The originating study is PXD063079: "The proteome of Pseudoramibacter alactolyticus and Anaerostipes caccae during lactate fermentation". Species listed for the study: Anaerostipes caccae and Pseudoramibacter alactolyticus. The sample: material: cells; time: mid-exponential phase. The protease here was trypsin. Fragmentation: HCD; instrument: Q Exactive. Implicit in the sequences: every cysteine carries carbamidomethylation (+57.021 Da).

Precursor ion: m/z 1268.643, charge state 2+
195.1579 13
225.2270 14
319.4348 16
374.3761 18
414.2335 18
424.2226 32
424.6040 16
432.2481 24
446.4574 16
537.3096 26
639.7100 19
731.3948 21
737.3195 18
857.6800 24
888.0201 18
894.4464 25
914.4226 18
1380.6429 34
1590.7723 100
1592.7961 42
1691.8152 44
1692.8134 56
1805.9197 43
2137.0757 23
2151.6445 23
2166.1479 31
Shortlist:
1. VVVTGM(+15.99)GAITPIGNSVEEFWDGIK as its M+1 isotope: 60%
Observed mass: 2535.271 Da (M+1 peak)
Identified fragments:
1590.77 → y14
1692.81 → y15 iso1
1691.82 → y15
1380.64 → y12
894.45 → y7
432.25 → y4
414.23 → y4-H2O